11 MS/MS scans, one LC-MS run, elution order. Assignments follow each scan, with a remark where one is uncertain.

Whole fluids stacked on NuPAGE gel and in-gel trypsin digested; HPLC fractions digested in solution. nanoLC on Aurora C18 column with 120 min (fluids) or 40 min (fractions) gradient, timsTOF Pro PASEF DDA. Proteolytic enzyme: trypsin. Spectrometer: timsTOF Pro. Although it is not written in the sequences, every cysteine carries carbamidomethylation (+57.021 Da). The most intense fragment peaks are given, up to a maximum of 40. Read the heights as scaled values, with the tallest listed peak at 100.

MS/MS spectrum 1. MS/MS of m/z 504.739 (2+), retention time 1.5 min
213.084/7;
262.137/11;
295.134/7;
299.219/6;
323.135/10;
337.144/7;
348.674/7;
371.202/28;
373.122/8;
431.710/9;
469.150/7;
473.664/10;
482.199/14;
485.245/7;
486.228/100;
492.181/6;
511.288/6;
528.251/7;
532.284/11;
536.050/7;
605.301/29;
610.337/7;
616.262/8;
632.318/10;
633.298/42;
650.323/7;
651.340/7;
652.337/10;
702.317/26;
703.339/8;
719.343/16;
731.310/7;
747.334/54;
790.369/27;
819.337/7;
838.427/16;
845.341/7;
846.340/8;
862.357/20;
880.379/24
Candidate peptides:
  DRVDFNDK (high)
Chemical formula: C42H65N13O16
Residues whose order the peaks leave open: D1-V3
Ions assigned: 262.14 is y2, 371.20 is b3, 486.23 is b4, 605.30 is a5, 616.26 is b5-17, 633.30 is b5, 719.34 is y6-18, 747.33 is b6, 845.34 is b7-17, 862.36 is b7

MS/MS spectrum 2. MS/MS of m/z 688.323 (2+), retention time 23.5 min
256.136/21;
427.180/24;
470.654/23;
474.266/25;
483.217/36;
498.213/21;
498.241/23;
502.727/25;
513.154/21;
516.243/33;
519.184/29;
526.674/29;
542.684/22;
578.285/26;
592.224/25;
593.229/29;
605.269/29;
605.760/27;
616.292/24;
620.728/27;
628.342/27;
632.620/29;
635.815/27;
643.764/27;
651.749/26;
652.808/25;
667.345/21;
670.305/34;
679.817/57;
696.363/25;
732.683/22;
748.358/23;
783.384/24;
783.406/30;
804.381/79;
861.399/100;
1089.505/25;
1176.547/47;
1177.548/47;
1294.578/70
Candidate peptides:
  AQSDLGGVSDEAAR (high)
Chemical formula: C54H90N18O24
Residues whose order the peaks leave open: D4-L5, G7-R14
Ions assigned: 498.21 is b5-17, 652.81 is y13(2+), 679.82 is parent-17(2+), 804.38 is y8, 861.40 is y9, 1089.51 is y11, 1176.55 is y12, 1177.55 is y12+i

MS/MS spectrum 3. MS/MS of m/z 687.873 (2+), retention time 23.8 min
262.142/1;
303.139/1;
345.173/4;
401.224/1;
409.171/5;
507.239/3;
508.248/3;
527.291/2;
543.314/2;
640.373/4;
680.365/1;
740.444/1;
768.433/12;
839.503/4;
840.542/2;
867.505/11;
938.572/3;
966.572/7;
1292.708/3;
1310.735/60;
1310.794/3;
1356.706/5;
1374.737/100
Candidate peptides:
  IREQLQVVM(ox)DK (very high)
Chemical formula: C58H103N17O19S
Residues whose order the peaks leave open: I1-Q4, D10-K11
Ions assigned: 262.14 is y2, 345.17 is y3-64, 409.17 is y3, 508.25 is y4, 527.29 is b4, 543.31 is y5-64, 640.37 is b5, 740.44 is a6, 768.43 is b6, 839.50 is a7, 867.51 is b7, 938.57 is a8, 966.57 is b8, 1374.74 is parent

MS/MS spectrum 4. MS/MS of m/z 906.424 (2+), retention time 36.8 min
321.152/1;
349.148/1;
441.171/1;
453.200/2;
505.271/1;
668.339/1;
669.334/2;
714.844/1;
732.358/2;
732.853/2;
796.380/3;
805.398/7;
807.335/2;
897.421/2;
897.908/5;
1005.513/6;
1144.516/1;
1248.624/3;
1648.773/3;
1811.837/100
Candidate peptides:
  YGQSQGWSLHYTTQR (very high)
Chemical formula: C80H114N24O25
Residues whose order the peaks leave open: S4-Q5, G6-W7, S8-L9, T12-R15
Ions assigned: 321.15 is a3, 349.15 is b3, 505.27 is y4, 668.34 is y5, 732.36 is y12(2+), 796.38 is y13(2+), 805.40 is y6, 807.34 is b7, 897.42 is parent-18(2+), 897.91 is parent-17(2+), 1005.51 is y8, 1144.52 is b10, 1248.62 is y10, 1648.77 is y14, 1811.84 is parent

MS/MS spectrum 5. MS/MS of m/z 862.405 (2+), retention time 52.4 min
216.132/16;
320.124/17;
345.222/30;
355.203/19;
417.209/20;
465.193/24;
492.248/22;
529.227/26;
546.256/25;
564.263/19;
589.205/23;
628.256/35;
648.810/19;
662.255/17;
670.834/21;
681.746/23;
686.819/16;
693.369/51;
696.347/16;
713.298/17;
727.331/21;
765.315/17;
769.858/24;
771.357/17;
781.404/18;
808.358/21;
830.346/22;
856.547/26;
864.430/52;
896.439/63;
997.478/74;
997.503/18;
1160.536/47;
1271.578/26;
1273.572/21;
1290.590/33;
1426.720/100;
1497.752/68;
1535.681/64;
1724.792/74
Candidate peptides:
  AVYTEYTDSTFTTPK (high)
Chemical formula: C78H114N16O28
Residues whose order the peaks leave open: A1-E5, S9-K15
Ions assigned: 417.21 is b4-18, 546.26 is b5-18, 564.26 is b5, 686.82 is y12-18(2+), 727.33 is b6, 781.40 is y7, 896.44 is y8, 997.48 is y9, 1160.54 is y10, 1271.58 is y11-18, 1535.68 is y13-18

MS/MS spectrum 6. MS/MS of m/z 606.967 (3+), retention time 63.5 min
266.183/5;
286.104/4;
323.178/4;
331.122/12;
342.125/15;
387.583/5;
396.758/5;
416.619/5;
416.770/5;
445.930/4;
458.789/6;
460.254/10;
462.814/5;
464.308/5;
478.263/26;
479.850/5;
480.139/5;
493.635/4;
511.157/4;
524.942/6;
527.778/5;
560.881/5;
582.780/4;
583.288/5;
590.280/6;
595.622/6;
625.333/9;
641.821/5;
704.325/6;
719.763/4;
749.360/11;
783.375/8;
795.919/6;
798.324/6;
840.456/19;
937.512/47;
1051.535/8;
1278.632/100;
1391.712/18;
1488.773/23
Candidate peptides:
  DNTPLPEDPSKFPSFK (high)
Chemical formula: C83H123N19O27
Residues whose order the peaks leave open: D1-T3, P6-D8, S10-K11, P13-K16
Ions assigned: 331.12 is b3, 460.25 is y4-18, 478.26 is y4, 582.78 is y10-17(2+), 625.33 is y5, 840.46 is y7, 937.51 is y8, 1278.63 is y11, 1391.71 is y12, 1488.77 is y13

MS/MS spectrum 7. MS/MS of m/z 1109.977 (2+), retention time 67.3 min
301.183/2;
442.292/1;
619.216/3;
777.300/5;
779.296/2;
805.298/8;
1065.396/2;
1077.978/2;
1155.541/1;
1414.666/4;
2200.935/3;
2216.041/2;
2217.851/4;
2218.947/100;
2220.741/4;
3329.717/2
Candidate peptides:
  DPQMM(ox)WPYPYSQSQYPGK (very low)
  DPQM(ox)MWPYPYSQSQYPGK (very low)
Localization is not certain.
Ions assigned, assuming the first: 301.18 is y3, 619.22 is b5, 777.30 is a6, 805.30 is b6, 1065.40 is b8, 1077.98 is parent-64(2+), 1414.67 is y12, 2218.95 is parent

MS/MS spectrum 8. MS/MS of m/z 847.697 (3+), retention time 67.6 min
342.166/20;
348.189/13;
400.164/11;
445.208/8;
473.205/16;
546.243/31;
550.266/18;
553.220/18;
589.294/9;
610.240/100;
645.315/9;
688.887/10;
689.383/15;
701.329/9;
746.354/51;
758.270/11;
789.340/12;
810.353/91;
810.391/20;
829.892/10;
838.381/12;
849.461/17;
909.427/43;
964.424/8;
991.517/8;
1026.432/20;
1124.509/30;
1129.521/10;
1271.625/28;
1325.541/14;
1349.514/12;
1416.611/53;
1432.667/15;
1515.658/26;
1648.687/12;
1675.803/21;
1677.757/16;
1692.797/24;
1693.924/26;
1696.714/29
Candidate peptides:
  SIFAMSQCTPDSSGYVTVGCM(ox)AR (high)
Chemical formula: C104H165N29O37S4
Residues whose order the peaks leave open: S1-F3, A4-M5, S6-T9, P10-S12, S13-Y15, T17-V18, C20-R23
Ions assigned: 348.19 is b3, 546.24 is y5-64, 550.27 is b5, 553.22 is y4, 610.24 is y5, 746.35 is y7-64, 810.35 is y7, 909.43 is y8, 1026.43 is b9, 1325.54 is b12, 1515.66 is y14

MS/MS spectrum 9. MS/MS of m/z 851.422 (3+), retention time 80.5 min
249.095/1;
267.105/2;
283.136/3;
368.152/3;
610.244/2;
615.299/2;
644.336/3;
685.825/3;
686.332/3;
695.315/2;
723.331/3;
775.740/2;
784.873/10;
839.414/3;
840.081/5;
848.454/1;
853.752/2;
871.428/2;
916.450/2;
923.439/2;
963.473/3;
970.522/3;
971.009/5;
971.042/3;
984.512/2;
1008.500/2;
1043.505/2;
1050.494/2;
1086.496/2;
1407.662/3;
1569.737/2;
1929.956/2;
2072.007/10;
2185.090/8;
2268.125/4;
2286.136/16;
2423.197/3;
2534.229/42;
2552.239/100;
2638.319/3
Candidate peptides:
  EHTLGSVFIPTHFYSIISSCEK (very high)
Chemical formula: C116H174N28O35S
Residues whose order the peaks leave open: G5-F8, P10-T11, H12-Y14, S15-I16, S18-K22
Ions assigned: 249.10 is b2-18, 267.11 is b2, 368.15 is b3, 610.24 is y5, 685.83 is y11(2+), 686.33 is y11(2+)+i, 723.33 is y6, 784.87 is y13(2+), 871.43 is b8, 923.44 is y8, 984.51 is b9, 2072.01 is y18, 2185.09 is y19, 2268.13 is y20-18, 2286.14 is y20, 2423.20 is y21, 2552.24 is parent

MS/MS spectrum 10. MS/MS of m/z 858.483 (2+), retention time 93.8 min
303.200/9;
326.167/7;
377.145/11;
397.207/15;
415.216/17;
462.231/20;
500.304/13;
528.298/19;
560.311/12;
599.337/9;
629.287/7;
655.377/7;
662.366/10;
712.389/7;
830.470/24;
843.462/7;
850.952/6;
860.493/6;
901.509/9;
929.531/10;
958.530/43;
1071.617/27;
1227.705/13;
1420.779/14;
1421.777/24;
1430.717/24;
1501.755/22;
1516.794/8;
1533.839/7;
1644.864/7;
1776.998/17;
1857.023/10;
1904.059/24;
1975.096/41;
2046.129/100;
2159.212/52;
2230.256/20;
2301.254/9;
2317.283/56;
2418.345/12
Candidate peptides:
  FNNIGVLGLDLWQVK (high)
Chemical formula: C81H126N20O21
Residues whose order the peaks leave open: F1-I4, G5-V6, L9-L11, W12-K15
Ions assigned: 560.31 is y4, 901.51 is y7, 958.53 is y8, 1071.62 is y9, 1227.71 is y11

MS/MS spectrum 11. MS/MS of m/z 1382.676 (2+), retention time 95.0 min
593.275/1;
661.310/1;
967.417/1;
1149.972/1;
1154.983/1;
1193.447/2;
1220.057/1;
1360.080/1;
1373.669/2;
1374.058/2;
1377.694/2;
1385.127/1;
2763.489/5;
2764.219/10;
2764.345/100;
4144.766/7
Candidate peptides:
  LPCSYTSSAPASAVVVQWLIEDSGAR (low)
Ions assigned: 967.42 is b9, 1373.67 is parent-18(2+), 2764.35 is parent